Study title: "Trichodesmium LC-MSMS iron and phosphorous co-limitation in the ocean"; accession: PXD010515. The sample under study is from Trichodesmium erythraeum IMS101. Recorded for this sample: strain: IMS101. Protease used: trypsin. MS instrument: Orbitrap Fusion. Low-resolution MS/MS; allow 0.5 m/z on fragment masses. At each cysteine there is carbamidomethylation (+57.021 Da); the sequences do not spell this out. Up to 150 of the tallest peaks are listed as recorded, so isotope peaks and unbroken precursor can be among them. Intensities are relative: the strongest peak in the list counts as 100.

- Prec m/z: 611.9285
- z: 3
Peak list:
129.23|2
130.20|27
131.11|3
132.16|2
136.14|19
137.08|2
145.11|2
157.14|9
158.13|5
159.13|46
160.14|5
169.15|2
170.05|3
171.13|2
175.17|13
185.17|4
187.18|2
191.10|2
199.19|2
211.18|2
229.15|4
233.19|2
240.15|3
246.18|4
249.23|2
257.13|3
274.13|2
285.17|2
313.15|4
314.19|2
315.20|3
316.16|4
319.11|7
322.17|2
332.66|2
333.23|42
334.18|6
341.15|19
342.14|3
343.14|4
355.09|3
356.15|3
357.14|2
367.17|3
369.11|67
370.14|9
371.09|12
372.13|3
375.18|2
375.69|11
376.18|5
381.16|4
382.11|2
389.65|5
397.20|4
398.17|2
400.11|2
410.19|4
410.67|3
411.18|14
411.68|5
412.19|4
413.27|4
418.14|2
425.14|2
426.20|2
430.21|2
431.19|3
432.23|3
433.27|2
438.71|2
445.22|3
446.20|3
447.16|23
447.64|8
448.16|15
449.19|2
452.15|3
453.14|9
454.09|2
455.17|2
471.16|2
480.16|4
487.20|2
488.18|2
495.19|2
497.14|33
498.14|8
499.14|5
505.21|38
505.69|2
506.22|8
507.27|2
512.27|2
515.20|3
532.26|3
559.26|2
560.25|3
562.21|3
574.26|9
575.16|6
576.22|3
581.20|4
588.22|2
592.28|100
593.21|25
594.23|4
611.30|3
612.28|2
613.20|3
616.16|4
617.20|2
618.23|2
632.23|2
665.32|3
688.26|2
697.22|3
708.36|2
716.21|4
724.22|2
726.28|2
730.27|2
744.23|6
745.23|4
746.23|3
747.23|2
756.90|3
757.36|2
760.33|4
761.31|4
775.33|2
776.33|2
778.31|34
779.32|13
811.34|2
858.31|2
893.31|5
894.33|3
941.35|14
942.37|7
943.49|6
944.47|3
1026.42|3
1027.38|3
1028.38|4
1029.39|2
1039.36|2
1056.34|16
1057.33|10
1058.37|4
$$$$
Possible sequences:
- VYNSQGEYDKAMEYH [98%]
Chemical formula: C80H112N20O28S; Calculated mass: 1832.7676 Da; Explained intensity: 24%; Bond coverage: 4 of 14; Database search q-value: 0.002; Organism: Trichodesmium erythraeum; Cleavage: one end was not made by the enzyme
Fragment assignments: 592.28 = b5; 778.31 = y6 or b7; 136.14 = immonium Y; 1056.34 = y8 or b9; 448.16 = y3; 941.35 = b8; 574.26 = b5-H2O; 447.64 = y7²⁺; 942.37 = b8 isotope; 319.11 = y2; 893.31 = y7; 894.33 = y7 isotope; 449.19 = y3 isotope